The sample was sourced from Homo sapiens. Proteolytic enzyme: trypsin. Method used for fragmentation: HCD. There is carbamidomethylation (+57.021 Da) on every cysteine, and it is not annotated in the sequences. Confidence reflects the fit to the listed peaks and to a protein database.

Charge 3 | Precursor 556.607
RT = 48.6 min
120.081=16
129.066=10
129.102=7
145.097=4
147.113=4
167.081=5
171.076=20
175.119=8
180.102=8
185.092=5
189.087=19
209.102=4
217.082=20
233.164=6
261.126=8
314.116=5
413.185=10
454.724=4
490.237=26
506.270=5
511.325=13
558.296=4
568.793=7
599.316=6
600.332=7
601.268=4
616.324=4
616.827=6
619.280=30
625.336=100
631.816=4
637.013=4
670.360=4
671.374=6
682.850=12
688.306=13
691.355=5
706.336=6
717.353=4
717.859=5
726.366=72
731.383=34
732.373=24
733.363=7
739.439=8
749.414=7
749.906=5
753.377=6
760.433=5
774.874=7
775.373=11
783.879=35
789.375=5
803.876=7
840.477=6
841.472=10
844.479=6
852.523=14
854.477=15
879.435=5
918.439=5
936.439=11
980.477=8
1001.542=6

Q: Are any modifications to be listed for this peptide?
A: Modifications to report: none.

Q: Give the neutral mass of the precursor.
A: 1666.799 Da, calculated as (m/z − 1.00728) × 3.

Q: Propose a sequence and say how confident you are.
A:
  TDSDIRTFIESNNR (confidence 0.99)

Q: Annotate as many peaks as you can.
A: 120.081 -> immonium F, 175.119 -> y1, 189.087 -> a2, 217.082 -> b2, 490.237 -> y4, 568.793 -> y9(2+), 601.268 -> y5-H2O, 616.827 -> y10-NH3(2+), 619.280 -> y5, 625.336 -> y10(2+), 682.850 -> y11(2+), 717.859 -> y12-NH3(2+), 726.366 -> y12(2+), 774.874 -> y13-H2O(2+), 775.373 -> y13-NH3(2+), 783.879 -> y13(2+), 789.375 -> b7, 879.435 -> y7, 918.439 -> b8-H2O, 936.439 -> b8, 980.477 -> y8

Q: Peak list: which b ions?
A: b2, b7 and b8.